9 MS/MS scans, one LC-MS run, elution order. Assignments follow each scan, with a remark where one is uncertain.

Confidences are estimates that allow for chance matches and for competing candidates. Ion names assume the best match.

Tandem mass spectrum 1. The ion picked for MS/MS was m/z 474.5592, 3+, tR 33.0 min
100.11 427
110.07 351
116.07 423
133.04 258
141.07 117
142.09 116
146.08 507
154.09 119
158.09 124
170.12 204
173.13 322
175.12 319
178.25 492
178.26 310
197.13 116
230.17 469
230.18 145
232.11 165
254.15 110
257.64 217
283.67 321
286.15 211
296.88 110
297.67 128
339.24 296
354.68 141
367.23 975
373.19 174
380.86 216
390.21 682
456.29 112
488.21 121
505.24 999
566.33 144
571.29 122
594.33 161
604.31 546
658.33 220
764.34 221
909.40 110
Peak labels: 175.12 [y1], 390.21 [y3], 505.24 [y4], 604.31 [y5], 764.34 [y6], 367.23 [b1], 257.64 [b2^2+], 571.29 [b3], 286.15 [b3^2+], 658.33 [b4], 158.09 [y1-NH3], 373.19 [y3-NH3], 488.21 [y4-NH3], 594.33 [b4-CH4SO], 339.24 [a1], 110.07 [immonium H], 133.04 [immonium C(cam)], 230.17 [whole tag]
Suggested sequence: [TMT6plex]-HM[Oxidation]GSC[Carbamidomethyl]VDNTR
Match confidence: almost certain
Runners-up: none
Modified residues: a TMT 6/10/11-plex tag on the N-terminus, oxidation on M2 and carbamidomethylation on C5 | Mass error: +11.8 ppm | Bond coverage: 8 of 9 | Protein's organism: Desulfitobacterium hafniense | Residues whose order the peaks leave open: N8-T9

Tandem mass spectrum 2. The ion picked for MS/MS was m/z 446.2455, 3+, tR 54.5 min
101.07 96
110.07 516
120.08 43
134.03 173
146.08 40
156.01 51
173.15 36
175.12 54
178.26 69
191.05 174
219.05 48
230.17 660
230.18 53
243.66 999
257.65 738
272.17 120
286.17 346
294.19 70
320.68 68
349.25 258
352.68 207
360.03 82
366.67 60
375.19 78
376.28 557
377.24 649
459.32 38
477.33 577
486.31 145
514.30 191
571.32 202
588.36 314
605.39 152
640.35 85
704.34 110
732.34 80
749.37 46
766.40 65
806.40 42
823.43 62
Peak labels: 376.28 [y1], 477.33 [y2], 766.40 [y4], 823.43 [y5], 377.24 [b1], 514.30 [b2], 257.65 [b2^2+], 571.32 [b3], 286.17 [b3^2+], 459.32 [y2-H2O], 588.36 [y3-H2O], 749.37 [y4-NH3], 375.19 [y4-NH3^2+], 806.40 [y5-NH3], 349.25 [a1], 486.31 [a2], 110.07 [immonium H], 120.08 [immonium F], 230.17 [whole tag]
Suggested sequence: [TMT6plex]-FHGC[Carbamidomethyl]Q[Deamidated]TK[TMT6plex]
Match confidence: highly likely
Runners-up: none
Modified residues: a TMT 6/10/11-plex tag on the N-terminus, carbamidomethylation on C4, deamidation on Q5 and a TMT 6/10/11-plex tag on K7 | Mass error: +10.1 ppm | Bond coverage: 5 of 6 | Protein's organism: Desulfitobacterium hafniense | Residues whose order the peaks leave open: C4-Q5

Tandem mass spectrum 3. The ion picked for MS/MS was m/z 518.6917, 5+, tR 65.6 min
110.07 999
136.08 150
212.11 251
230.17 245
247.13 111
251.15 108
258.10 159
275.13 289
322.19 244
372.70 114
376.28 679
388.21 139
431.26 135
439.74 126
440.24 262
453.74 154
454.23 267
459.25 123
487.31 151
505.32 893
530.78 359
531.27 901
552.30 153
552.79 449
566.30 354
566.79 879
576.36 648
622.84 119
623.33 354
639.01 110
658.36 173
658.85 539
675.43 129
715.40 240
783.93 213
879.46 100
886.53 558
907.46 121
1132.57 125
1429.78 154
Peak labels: 376.28 [y1], 505.32 [y2], 576.36 [y3], 675.43 [y4], 886.53 [y6], 251.15 [b2^2+], 372.70 [b4^2+], 907.46 [b5], 454.23 [b5^2+], 531.27 [b7^2+], 1132.57 [b8], 566.79 [b8^2+], 623.33 [b9^2+], 658.85 [b10^2+], 1429.78 [b11], 715.40 [b11^2+], 783.93 [b12^2+], 639.01 [b15^3+], 487.31 [y2-H2O], 879.46 [a5], 212.11 [int. PN], 247.13 [int. HH-CO], 275.13 [int. HH], 322.19 [int. AIH], 388.21 [int. IHH], 459.25 [int. AIHH], 110.07 [immonium H], 136.08 [immonium Y], 230.17 [whole tag]
Suggested sequence: [TMT6plex]-RDQ[Deamidated]NYPGAIAIHHPNVAEK[TMT6plex]
Match confidence: about even
Runners-up: [TMT6plex]-RDQN[Deamidated]YPGAIAIHHPNVAEK[TMT6plex] (about even)
Protein's organism: Achromobacter lyticus

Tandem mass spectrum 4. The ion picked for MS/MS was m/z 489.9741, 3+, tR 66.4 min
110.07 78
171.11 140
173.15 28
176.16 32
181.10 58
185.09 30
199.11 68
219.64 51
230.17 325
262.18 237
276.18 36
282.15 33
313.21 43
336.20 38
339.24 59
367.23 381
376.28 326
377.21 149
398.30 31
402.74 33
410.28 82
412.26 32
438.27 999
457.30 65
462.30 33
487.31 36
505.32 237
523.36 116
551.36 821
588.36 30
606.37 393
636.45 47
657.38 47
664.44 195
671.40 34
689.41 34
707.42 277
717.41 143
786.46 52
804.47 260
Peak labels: 376.28 [y1], 505.32 [y2], 606.37 [y3], 707.42 [y4], 804.47 [y5], 402.74 [y5^2+], 367.23 [b1], 438.27 [b2], 219.64 [b2^2+], 551.36 [b3], 276.18 [b3^2+], 664.44 [b4], 487.31 [y2-H2O], 588.36 [y3-H2O], 689.41 [y4-H2O], 786.46 [y5-H2O], 339.24 [a1], 410.28 [a2], 523.36 [a3], 636.45 [a4], 171.11 [int. PT-CO], 181.10 [int. PT-H2O], 199.11 [int. PT], 110.07 [immonium H], 230.17 [whole tag]
Suggested sequence: [TMT6plex]-HAIIPTTEK[TMT6plex]
Match confidence: almost certain
Runners-up: none
Modified residues: a TMT 6/10/11-plex tag on the N-terminus and a TMT 6/10/11-plex tag on K9 | Mass error: +9.7 ppm | Bond coverage: 8 of 8 | Protein's organism: Desulfitobacterium hafniense | Residues whose order the peaks leave open: none

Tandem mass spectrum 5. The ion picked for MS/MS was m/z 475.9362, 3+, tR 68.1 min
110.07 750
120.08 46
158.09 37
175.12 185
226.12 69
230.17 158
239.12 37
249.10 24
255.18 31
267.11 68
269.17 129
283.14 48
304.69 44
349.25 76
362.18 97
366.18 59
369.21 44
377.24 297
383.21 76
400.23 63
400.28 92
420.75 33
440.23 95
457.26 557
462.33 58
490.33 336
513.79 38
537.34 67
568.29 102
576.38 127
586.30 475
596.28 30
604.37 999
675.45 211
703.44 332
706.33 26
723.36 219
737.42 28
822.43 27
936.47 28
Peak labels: 175.12 [y1], 400.23 [y3], 457.26 [y4], 586.30 [y5], 723.36 [y6], 362.18 [y6^2+], 822.43 [y7], 936.47 [y8], 377.24 [b1], 490.33 [b2], 604.37 [b3], 703.44 [b4], 420.75 [b5^2+], 513.79 [b7^2+], 158.09 [y1-NH3], 383.21 [y3-NH3], 440.23 [y4-NH3], 568.29 [y5-H2O], 706.33 [y6-NH3], 349.25 [a1], 462.33 [a2], 576.38 [a3], 675.45 [a4], 226.12 [int. PQ], 239.12 [int. HE-CO], 249.10 [int. HE-H2O], 267.11 [int. HE], 283.14 [int. GPQ], 366.18 [int. VHE], 110.07 [immonium H], 120.08 [immonium F], 230.17 [whole tag]
Suggested sequence: [TMT6plex]-FLNVHEGPQR
Match confidence: almost certain
Runners-up: none
Modified residues: a TMT 6/10/11-plex tag on the N-terminus | Mass error: +9.8 ppm | Bond coverage: 8 of 9 | Protein's organism: Desulfitobacterium hafniense | Residues whose order the peaks leave open: P8-Q9

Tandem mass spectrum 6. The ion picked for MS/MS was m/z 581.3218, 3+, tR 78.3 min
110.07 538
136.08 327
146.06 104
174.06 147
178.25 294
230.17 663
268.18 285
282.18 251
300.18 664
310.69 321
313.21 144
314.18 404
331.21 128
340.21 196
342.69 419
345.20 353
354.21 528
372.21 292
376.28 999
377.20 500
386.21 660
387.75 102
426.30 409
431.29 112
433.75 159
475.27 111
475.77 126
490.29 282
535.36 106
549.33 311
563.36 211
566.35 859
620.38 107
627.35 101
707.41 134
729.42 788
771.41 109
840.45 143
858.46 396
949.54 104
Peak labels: 376.28 [y1], 566.35 [y2], 729.42 [y3], 858.46 [y4], 377.20 [b1], 490.29 [b2], 627.35 [b3], 314.18 [b3^2+], 342.69 [b4^2+], 771.41 [b5], 386.21 [b5^2+], 549.33 [y2-NH3], 840.45 [y4-H2O], 426.30 [b2-CH4SO], 563.36 [b3-CH4SO], 620.38 [b4-CH4SO], 707.41 [b5-CH4SO], 433.75 [b6-H2O^2+], 949.54 [b7-CH4SO], 110.07 [immonium H], 136.08 [immonium Y], 230.17 [whole tag]
Suggested sequence: [TMT6plex]-M[Oxidation]LHGSLEYW[Trp->Kynurenin]K[TMT6plex]
Match confidence: highly likely
Runners-up: none
Modified residues: a TMT 6/10/11-plex tag on the N-terminus, oxidation on M1, oxidation to kynurenine on W9 and a TMT 6/10/11-plex tag on K10 | Mass error: +9.2 ppm | Bond coverage: 9 of 9 | Protein's organism: Desulfitobacterium hafniense | Residues whose order the peaks leave open: none

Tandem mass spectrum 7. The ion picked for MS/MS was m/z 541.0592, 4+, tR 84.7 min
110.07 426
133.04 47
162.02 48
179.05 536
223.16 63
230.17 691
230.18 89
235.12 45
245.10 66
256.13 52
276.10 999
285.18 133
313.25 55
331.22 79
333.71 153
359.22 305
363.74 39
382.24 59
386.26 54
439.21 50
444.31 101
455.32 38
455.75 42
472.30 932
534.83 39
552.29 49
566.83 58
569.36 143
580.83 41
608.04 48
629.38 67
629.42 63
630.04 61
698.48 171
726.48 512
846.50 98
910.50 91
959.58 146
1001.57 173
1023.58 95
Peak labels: 179.05 [y1], 276.10 [y2], 1001.57 [y7], 359.22 [b1], 472.30 [b2], 569.36 [b3], 910.50 [b6], 1023.58 [b7], 580.83 [b8^2+], 629.38 [b13^3+], 846.50 [b6-CH4SO], 959.58 [b7-CH4SO], 331.22 [a1], 444.31 [a2], 235.12 [int. HP], 245.10 [int. PM[Oxidation]], 256.13 [int. PGT], 439.21 [int. PPPM[Oxidation]], 455.32 [int. K[TMT6plex]P], 552.29 [int. PPPM[Oxidation]L], 629.42 [int. GTLK[TMT6plex]], 726.48 [int. PGTLK[TMT6plex]], 110.07 [immonium H], 133.04 [immonium C(cam)], 230.17 [whole tag]
Suggested sequence: [TMT6plex]-ELPPPM[Oxidation]LHPGTLK[TMT6plex]PC[Carbamidomethyl]
Match confidence: highly likely
Runners-up: none
Modified residues: a TMT 6/10/11-plex tag on the N-terminus, oxidation on M6, a TMT 6/10/11-plex tag on K13 and carbamidomethylation on C15 | Mass error: +10.9 ppm | Bond coverage: 8 of 14 | Protein's organism: Desulfitobacterium hafniense | Residues whose order the peaks leave open: P4-M6, P9-K13

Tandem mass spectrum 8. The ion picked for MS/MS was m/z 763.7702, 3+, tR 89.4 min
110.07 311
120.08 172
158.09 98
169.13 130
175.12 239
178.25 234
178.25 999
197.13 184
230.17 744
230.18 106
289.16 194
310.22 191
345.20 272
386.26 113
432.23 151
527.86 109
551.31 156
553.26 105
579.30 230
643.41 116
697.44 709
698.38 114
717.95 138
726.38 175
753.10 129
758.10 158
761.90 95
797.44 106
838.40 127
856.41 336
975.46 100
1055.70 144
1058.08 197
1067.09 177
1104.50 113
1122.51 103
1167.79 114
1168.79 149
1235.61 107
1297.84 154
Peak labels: nothing assigned
Suggested sequence: no confident match

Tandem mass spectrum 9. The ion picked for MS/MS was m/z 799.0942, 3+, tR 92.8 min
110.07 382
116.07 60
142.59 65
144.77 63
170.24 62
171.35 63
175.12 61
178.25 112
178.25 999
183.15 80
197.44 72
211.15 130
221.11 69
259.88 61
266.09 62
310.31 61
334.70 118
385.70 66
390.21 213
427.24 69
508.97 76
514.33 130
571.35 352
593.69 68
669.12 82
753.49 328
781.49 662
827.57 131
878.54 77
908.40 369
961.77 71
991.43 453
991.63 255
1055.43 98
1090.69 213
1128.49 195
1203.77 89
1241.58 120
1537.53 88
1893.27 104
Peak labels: 175.12 [y1], 390.21 [y3], 908.40 [y8], 1055.43 [y9], 514.33 [b3], 571.35 [b4], 781.49 [b6], 878.54 [b7], 991.63 [b8], 1090.69 [b9], 1203.77 [b10], 991.43 [y9-CH4SO], 1128.49 [y10-CH4SO], 1241.58 [y11-CH4SO], 753.49 [a6], 183.15 [int. PL-CO], 211.15 [int. PL], 110.07 [immonium H]
Suggested sequence: [TMT6plex]-GLNGPLPLVLHM[Oxidation]GSC[Carbamidomethyl]VDNTR
Match confidence: almost certain
Runners-up: none
Modified residues: a TMT 6/10/11-plex tag on the N-terminus, oxidation on M12 and carbamidomethylation on C15 | Mass error: +10.7 ppm | Bond coverage: 11 of 19 | Protein's organism: Desulfitobacterium hafniense | Residues whose order the peaks leave open: G1-N3, P5-L6, G13-D17, N18-T19

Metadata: Source organism: Desulfitobacterium hafniense DCB-2. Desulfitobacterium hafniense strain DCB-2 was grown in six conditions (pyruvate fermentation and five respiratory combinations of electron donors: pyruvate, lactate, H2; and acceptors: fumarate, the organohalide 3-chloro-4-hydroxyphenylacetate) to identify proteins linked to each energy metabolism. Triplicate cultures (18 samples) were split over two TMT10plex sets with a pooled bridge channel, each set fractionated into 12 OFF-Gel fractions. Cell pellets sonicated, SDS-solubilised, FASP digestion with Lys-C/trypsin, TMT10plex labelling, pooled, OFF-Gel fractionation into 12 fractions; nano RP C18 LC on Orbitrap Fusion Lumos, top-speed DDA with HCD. The proteins had been digested by trypsin. Fragmentation was carried out by HCD, with Orbitrap Fusion Lumos as the instrument.